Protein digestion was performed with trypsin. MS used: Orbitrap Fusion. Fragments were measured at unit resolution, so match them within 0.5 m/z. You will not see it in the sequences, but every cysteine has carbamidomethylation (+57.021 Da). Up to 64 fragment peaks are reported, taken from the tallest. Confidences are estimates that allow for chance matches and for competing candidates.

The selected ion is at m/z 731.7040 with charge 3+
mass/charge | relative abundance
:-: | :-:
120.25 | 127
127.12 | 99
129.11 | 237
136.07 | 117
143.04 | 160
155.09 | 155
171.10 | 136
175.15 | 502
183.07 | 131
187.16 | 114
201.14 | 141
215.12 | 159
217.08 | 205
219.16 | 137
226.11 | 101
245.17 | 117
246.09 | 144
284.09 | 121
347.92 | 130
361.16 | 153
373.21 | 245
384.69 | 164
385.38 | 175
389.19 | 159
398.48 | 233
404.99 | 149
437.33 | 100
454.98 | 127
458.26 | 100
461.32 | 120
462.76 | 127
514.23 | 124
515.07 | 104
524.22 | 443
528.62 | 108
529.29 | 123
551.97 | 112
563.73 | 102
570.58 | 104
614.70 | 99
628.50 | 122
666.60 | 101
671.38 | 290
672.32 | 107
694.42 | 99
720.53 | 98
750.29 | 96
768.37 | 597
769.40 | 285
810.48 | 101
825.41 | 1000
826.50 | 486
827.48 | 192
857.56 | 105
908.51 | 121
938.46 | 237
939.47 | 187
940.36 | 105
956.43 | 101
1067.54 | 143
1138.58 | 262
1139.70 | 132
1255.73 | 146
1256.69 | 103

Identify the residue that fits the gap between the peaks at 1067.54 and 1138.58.
The spacing of 71.04 matches alanine (A), whose residue mass is 71.04.

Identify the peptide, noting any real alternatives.
DKDVVHTLFAEIGPFYADR - 99%

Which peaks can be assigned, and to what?
y1 = 175.15 | y3 = 361.16 | y4 = 524.22 | y5 = 671.38 | y6 = 768.37 | y6^2 = 384.69 | y7 = 825.41 | y8 = 938.46 | y9 = 1067.54 | y10 = 1138.58 | b4 = 458.26 | b6 = 694.42 | b6^2 = 347.92 | b7^2 = 398.48 | b8 = 908.51 | b8^2 = 454.98 | b9^2 = 528.62 | b10^2 = 563.73 | b11 = 1255.73 | b11^2 = 628.50 | b2-18 = 226.11 | a5 = 529.29 | y13^2 or y6-18 = 750.29 | Y immonium = 136.07 | y5 isotope = 672.32 | y6 isotope = 769.40 | y7 isotope = 826.50 | y10 isotope = 1139.70 | b11 isotope = 1256.69

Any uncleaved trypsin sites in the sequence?
Cleavage was missed after K2, for a total of 1.

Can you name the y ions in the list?
y1, y3, y4, y5, y6, y7, y8, y9 and y10.